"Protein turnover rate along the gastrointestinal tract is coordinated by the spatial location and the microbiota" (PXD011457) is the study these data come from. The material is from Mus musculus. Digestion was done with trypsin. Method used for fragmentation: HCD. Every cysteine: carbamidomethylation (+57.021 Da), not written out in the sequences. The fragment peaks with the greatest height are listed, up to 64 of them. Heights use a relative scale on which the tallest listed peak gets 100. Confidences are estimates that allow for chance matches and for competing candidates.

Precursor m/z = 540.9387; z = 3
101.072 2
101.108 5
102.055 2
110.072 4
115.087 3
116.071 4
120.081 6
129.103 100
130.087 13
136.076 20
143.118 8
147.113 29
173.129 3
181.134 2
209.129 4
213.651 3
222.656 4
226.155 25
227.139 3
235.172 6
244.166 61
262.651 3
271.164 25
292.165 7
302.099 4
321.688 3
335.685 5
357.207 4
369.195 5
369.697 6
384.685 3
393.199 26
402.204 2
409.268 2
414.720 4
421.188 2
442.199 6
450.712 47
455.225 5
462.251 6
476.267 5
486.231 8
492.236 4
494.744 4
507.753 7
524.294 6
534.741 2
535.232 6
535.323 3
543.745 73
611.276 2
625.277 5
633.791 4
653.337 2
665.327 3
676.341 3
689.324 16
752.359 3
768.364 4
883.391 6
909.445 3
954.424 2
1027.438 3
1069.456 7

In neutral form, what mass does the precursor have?
A neutral mass of 1619.794 Da follows from (m/z − 1.00728) × 3.

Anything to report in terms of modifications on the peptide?
No reportable modification.

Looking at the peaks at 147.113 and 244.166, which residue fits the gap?
The distance between the peaks is 97.053, which fits the residue mass of proline (P), 97.053.

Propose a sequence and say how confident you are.
RLRDEDDADYKPK (99%)

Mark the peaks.
101.108,Imm-K
102.055,Imm-E
129.103,y1-H2O
130.087,y1-NH3
136.076,Imm-Y
147.113,y1
213.651,b3^2
226.155,y2-H2O
227.139,y2-NH3
244.166,y2
262.651,b4-NH3^2
271.164,b4^2
292.165,int YK
302.099,int DDA
335.685,b5^2
384.685,b6-NH3^2
393.199,b6^2
409.268,b3-NH3
442.199,b7-NH3^2
450.712,b7^2
486.231,b8^2
524.294,b4-NH3
534.741,b9-H2O^2
535.232,b9-NH3^2
535.323,y4
543.745,b9^2
625.277,b10^2
653.337,b5-NH3
689.324,b11^2
768.364,b6-NH3
883.391,b7-NH3
954.424,b8-NH3
1069.456,b9-NH3

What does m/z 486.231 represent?
Ion: b8^2. m/z: 486.231. Corresponds to the first 8 residues (RLRDEDDA), charge 2+.